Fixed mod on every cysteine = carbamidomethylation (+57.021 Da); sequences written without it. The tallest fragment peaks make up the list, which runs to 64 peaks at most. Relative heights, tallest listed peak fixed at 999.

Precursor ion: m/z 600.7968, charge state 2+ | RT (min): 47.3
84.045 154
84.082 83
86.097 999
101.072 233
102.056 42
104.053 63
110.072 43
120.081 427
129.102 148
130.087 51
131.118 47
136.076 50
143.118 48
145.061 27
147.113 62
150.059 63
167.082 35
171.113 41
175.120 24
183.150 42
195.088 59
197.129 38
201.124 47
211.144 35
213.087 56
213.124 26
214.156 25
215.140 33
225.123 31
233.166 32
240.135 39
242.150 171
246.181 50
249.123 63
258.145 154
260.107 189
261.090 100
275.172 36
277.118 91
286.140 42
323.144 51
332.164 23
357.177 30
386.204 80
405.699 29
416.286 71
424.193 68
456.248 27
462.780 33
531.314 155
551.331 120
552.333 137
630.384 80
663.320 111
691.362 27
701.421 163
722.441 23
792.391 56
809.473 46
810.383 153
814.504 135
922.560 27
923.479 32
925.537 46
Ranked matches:
1) GHQTPAAFLQM - very strong
Elemental formula: C53H81N15O15S; Monoisotopic mass: 1199.5757 Da; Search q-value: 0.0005; Measured neutral mass: 1199.579 Da; Termini: one end was not made by the enzyme
Ions assigned: 150.059: y1, 195.088: b2, 323.144: b3, 424.193: b4, 663.320: b7, 332.164: b7++, 810.383: b8, 405.699: b8++, 923.479: b9, 260.107: y2-H2O, 261.090: y2-NH3, 792.391: b8-H2O, 240.135: int(PAA), 84.045: Q-NH3 immonium, 86.097: L/I immonium, 101.072: Q immonium, 104.053: M immonium, 110.072: H immonium, 120.081: F immonium

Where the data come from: Enzyme: trypsin. Ions fragmented via HCD.